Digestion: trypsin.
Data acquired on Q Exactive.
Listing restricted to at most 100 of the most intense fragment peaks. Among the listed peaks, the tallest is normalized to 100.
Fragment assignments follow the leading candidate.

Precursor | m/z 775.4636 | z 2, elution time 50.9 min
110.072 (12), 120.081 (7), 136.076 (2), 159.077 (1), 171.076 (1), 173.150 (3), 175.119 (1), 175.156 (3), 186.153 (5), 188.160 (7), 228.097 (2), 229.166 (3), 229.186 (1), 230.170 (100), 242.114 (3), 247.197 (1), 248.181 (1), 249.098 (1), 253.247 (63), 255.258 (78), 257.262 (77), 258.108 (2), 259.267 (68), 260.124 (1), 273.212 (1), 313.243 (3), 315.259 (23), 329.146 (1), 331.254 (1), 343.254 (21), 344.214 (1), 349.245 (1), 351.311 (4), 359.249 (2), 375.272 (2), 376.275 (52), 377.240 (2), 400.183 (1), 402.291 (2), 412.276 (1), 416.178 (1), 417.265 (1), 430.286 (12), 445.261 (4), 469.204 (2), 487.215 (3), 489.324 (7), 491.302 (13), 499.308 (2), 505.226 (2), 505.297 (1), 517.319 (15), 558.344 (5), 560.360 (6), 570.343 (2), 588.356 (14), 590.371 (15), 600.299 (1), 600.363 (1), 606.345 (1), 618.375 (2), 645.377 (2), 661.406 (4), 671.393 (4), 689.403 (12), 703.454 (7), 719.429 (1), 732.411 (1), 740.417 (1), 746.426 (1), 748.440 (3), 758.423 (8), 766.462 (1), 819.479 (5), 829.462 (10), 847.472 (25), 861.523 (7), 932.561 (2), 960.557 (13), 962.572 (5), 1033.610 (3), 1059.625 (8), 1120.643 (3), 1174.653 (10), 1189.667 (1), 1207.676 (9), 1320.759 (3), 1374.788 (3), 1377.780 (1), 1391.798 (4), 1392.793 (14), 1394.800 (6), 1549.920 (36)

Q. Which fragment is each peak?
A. 376.275: y1 +K(tmt); 491.302: y2 +D; 590.371: y3 +V; 703.454: y4 +I; 861.523: y6 +SA; 962.572: y7 +T; 1033.610: y8 +A; 1120.643: y9 +S; 1207.676: y10 +S; 343.254: b1 +(tmt)-I; 430.286: b2 +S; 517.319: b3 +S; 588.356: b4 +A; 689.403: b5 +T; 847.472: b7 +SA; 960.557: b8 +I; 1059.625: b9 +V; 1174.653: b10 +D; 359.249: y1-NH3; 1189.667: y10-H2O; 412.276: b2-H2O; 499.308: b3-H2O; 570.343: b4-H2O; 671.393: b5-H2O; 758.423: b6-H2O; 829.462: b7-H2O; 315.259: a1; 402.291: a2; 489.324: a3; 560.360: a4; 661.406: a5; 819.479: a7; 932.561: a8; 766.462: parent-H2O^2; 1549.920: parent; 242.114: int. SAT-H2O; 260.124: int. SAT; 230.170: intact tag

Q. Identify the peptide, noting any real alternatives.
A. (tmt)-ISSATSAIVDK(tmt)
Assignment confidence: secure